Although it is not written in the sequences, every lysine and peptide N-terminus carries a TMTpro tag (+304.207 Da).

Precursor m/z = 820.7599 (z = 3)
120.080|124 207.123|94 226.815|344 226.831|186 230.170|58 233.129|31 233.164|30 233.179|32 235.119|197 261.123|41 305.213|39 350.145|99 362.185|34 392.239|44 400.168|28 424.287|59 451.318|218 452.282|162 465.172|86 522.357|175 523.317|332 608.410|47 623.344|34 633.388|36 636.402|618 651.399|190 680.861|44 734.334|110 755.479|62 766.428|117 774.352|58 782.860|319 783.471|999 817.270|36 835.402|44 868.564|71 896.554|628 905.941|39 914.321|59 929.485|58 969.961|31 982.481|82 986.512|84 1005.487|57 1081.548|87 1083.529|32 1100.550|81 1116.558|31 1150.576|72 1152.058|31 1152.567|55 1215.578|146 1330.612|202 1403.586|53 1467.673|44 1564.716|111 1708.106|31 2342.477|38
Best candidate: FAIFIPHN[+0.9840]DNGYDEAK
Probability correct: 99%
Runners-up: -
Modifications: deamidation on N8 | Precursor error: -1.6 ppm | Intensity explained: 79% | Bond coverage: 15 of 15 | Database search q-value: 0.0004 | Species: Bdellovibrio bacteriovorus | Residues whose order the peaks leave open: none
Annotation: 120.080 -> imm F, 207.123 -> int. PH-CO, 235.119 -> int. PH, 305.213 -> cleaved tag, 350.145 -> int. PHN[+0.9840], 424.287 -> a(1), 451.318 -> y(1), 452.282 -> b(1), 465.172 -> int. PHN[+0.9840]D, 522.357 -> y(2), 523.317 -> b(2), 608.410 -> a(3), 623.344 -> b(8)++, 633.388 -> y(3)-H2O, 636.402 -> b(3), 651.399 -> y(3), 680.861 -> b(9)++, 734.334 -> y(10)++, 755.479 -> a(4), 766.428 -> y(4), 774.352 -> y(11)-NH3++, 782.860 -> y(11)++, 783.471 -> b(4), 868.564 -> a(5), 896.554 -> b(5), 929.485 -> y(5), 969.961 -> b(14)++, 986.512 -> y(6), 1005.487 -> b(15)++, 1083.529 -> y(7)-NH3, 1100.550 -> y(7), 1215.578 -> y(8), 1330.612 -> y(9), 1467.673 -> y(10), 1564.716 -> y(11)

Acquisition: Protein cleavage by trypsin. Source instrument: Orbitrap Fusion Lumos.